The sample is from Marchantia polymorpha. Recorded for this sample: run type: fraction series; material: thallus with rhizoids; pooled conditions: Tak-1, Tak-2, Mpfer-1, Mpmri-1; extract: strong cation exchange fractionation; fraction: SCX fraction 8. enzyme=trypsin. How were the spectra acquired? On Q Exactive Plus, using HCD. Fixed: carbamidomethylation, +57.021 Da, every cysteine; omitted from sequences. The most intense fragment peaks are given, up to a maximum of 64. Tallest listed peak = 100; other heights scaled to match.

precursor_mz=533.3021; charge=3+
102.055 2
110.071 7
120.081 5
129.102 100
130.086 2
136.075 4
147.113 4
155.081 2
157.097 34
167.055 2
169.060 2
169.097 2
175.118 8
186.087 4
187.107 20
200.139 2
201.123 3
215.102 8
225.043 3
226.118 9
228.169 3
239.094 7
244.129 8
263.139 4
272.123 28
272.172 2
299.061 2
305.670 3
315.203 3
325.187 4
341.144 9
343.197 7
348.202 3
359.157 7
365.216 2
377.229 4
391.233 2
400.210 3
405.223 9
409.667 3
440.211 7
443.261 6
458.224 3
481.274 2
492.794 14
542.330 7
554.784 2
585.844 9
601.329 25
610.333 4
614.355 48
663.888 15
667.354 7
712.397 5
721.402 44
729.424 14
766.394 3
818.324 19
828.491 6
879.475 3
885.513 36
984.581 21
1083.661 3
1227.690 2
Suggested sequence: GVDVGSVVGVKPSLER
Confidence in the match: almost certain
PTMs: none; Chemical formula: C69H120N20O23; Calculated monoisotopic mass: 1596.8835 Da; Precursor error: +0.6 ppm; Intensity explained: 75%; Source protein: Mce/MlaD domain-containing protein (AXG93_2960s1170, A0A176W732); Species: Marchantia polymorpha
Peak labels: 175.118 = y1, 601.329 = y5, 729.424 = y6, 365.216 = y6^2+, 828.491 = y7, 885.513 = y8, 443.261 = y8^2+, 984.581 = y9, 492.794 = y9^2+, 542.330 = y10^2+, 585.844 = y11^2+, 614.355 = y12^2+, 663.888 = y13^2+, 721.402 = y14^2+, 481.274 = y14^3+, 157.097 = b2, 272.123 = b3, 712.397 = b15^2+, 129.102 = a2, 244.129 = a3, 169.097 = int(SV-H2O), 187.107 = int(SV), 201.123 = int(SL), 215.102 = int(VD), 228.169 = int(VK), 343.197 = int(VGSV), 359.157 = int(DVGS), 102.055 = imm(E)